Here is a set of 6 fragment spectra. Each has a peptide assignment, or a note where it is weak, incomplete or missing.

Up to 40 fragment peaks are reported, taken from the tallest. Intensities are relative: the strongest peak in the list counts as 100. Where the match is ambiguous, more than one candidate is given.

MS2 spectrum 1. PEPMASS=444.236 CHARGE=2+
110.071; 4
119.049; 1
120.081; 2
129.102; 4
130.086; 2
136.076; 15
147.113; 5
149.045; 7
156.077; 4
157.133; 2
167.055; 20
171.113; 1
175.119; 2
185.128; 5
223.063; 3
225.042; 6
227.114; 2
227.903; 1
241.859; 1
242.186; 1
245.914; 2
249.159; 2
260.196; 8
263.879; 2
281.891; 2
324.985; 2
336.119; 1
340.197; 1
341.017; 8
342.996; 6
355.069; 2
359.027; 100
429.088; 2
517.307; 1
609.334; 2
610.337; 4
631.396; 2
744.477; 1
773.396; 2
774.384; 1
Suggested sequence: IGDYVLAH (confidence 75%) or another sequence or form (confidence 25%)
Peak identities: 110.07 = immonium H | 136.08 = immonium Y | 156.08 = y1 | 171.11 = b2 | 227.11 = y2 | 340.20 = y3 | 774.38 = y7

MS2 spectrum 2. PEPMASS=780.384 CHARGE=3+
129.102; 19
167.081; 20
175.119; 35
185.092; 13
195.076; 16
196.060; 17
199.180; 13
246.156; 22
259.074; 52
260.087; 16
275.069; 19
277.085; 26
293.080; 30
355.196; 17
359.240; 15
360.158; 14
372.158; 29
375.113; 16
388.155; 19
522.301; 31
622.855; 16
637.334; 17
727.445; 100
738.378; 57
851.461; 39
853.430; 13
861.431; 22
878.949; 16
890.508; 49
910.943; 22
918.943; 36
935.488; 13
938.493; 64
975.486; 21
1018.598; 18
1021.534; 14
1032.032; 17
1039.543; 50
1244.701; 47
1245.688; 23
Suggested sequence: EM[Oxidation]LLDAM[Dioxidation]ENPEKYPQLTIR (confidence 85%) or another sequence or form (confidence 15%)
Calculated monoisotopic mass: 2338.1185 Da
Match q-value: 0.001
Peak identities: 175.12 = y1 | 259.07 = b2-H2O | 275.07 = M[Dioxidation]E-H2O internal | 277.09 = b2 | 293.08 = M[Dioxidation]E internal | 355.20 = PEK internal | 372.16 = b3-H2O | 622.86 = y10++ | 727.45 = y6 | 861.43 = y14++ | 890.51 = y7 | 918.94 = y15++ | 975.49 = y16++ | 1018.60 = y8 | 1032.03 = y17++ | 1244.70 = y10

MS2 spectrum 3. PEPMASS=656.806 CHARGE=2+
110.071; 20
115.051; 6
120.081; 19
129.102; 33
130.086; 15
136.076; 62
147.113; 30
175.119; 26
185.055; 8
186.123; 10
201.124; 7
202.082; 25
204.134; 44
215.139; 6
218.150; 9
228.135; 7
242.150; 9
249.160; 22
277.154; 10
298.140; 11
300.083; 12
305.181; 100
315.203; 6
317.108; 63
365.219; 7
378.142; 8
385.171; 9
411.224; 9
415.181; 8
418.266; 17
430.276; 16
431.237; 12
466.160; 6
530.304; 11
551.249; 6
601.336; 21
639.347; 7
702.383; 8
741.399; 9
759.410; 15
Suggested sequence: SNDLTVNC[Trioxidation]LTGK (confidence 85%) or another sequence or form (confidence 15%)
Calculated monoisotopic mass: 1311.5976 Da
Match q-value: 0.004
Peak identities: 129.10 = y1-H2O | 130.09 = y1-NH3 | 147.11 = y1 | 185.06 = b2-NH3 | 186.12 = y2-H2O | 201.12 = TV internal | 202.08 = b2 | 204.13 = y2 | 215.14 = LT internal | 300.08 = b3-NH3 | 305.18 = y3 | 317.11 = b3 | 418.27 = y4 | 466.16 = TVNC[Trioxidation] internal | 551.25 = y5-H2O

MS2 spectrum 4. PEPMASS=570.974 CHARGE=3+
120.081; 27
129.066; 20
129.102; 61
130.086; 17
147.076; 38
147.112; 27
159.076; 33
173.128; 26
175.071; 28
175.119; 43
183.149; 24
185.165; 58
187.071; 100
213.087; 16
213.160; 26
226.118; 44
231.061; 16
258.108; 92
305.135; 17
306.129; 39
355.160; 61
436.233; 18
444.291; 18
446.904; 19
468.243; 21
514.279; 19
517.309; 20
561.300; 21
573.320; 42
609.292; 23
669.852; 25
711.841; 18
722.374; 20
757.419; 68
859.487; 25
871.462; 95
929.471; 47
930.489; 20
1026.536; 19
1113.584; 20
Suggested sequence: GEALPQELPAADKVDR at M+2 (confidence 90%)
Calculated monoisotopic mass: 1707.8792 Da
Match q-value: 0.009
Peak identities: 159.08 = a2 | 175.12 = y1 | 187.07 = b2 | 258.11 = b3 | 355.16 = PQE internal | 436.23 = y8++ | 468.24 = b5 | 517.31 = y4 | 669.85 = y12++ | 871.46 = y8 | 1113.58 = y10

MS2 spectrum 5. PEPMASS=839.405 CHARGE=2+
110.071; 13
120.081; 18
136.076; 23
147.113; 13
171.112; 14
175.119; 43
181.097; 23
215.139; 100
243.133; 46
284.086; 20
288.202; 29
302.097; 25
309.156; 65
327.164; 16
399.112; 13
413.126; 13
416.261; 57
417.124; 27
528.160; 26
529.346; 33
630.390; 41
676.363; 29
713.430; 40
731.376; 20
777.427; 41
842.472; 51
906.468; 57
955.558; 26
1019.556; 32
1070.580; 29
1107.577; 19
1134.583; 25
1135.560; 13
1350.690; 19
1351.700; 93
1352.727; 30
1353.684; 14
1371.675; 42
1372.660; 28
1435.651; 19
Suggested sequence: LEN[Deamidated]GEDLEM[Oxidation]TIQLR (confidence 95%)
Calculated monoisotopic mass: 1676.7927 Da
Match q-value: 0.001
Peak identities: 175.12 = y1 | 215.14 = a2 | 243.13 = b2 | 284.09 = EN[Deamidated]G-H2O internal | 288.20 = y2 | 302.10 = EN[Deamidated]G internal | 416.26 = y3 | 417.12 = N[Deamidated]GED internal | 529.35 = y4 | 630.39 = y5 | 713.43 = y6-CH4SO | 777.43 = y6 | 842.47 = y7-CH4SO | 906.47 = y7 | 955.56 = y8-CH4SO | 1019.56 = y8 | 1070.58 = y9-CH4SO | 1134.58 = y9 | 1371.68 = y12-CH4SO

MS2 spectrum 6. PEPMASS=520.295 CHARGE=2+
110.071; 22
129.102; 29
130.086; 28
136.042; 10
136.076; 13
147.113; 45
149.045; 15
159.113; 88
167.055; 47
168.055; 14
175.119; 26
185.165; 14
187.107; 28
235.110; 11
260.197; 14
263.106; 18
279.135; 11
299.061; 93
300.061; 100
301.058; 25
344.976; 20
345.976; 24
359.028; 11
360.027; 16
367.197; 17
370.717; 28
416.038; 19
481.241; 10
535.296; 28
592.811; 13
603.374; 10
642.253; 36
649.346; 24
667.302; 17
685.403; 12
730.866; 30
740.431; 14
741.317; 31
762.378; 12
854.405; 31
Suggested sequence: ADIHETIIK (confidence 99%)
Calculated monoisotopic mass: 1038.5710 Da
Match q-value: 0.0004
Peak identities: 110.07 = immonium H | 129.10 = y1-H2O | 130.09 = y1-NH3 | 147.11 = y1 | 260.20 = y2 | 370.72 = y6++ | 603.37 = y5 | 667.30 = b6 | 740.43 = y6 | 762.38 = b7-H2O

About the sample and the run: Digestion of the proteins employed trypsin. MS/MS on Q Exactive, fragmentation by HCD.